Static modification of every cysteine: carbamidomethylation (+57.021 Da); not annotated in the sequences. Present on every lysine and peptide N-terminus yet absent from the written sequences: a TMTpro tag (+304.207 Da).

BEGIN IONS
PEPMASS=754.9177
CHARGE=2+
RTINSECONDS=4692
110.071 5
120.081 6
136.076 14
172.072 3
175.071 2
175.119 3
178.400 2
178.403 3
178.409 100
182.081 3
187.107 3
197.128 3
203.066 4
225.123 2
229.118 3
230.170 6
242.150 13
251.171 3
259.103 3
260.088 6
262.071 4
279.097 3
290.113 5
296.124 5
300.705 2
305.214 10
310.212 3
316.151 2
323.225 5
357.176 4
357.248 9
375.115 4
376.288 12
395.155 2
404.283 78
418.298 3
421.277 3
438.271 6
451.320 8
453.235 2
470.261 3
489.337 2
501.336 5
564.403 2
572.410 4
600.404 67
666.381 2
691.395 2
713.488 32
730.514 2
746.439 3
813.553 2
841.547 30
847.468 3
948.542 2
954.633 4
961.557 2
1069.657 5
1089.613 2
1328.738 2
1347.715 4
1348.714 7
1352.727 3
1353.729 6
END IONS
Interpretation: VPVLQLDSGNY 99%
Modified residues: only the fixed ones | Theoretical neutral mass: 1507.8207 Da | Error: +0.1 ppm | Share of listed intensity explained: 60% | Bond coverage: 9 of 10 | From protein: Methionine--tRNA ligase, cytoplasmic (MARS1, P56192) | Measured neutral mass: 1507.821 Da | Cleavage: one end was not made by the enzyme | Order taken from the database: S8-G9
Peak labels:
404.283: b1
600.404: b3
713.488: b4
841.547: b5
136.076: immonium Y
242.150: internal-LQ
376.288: a1
305.214: intact tag
260.088: internal-DSG
438.271: internal-PVLQ
1069.657: b7
296.124: y2
501.336: b2
572.410: a3
954.633: b6
203.066: internal-DS
357.176: internal-QLD
197.128: internal-PV
279.097: y2-NH3
259.103: internal-SGN
229.118: internal-LD
310.212: internal-PVL
470.261: internal-LQLD
182.081: y1
172.072: internal-GN
666.381: internal-PVLQLD
813.553: a5
316.151: internal-LDS
175.071: internal-DS-CO

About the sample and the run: Source species: Homo sapiens. Experimental condition: strain: HCT116; material: cell lysate; extract: soluble fraction after 48-58 °C heat gradient; multiplexed treatments: water control, O-acetyl-ADP-ribose, ADP-ribose, nicotinamide, NAD, AMP (1 mM each). Digestion was done with trypsin. Note that the data were acquired on Orbitrap Fusion Lumos with HCD fragmentation.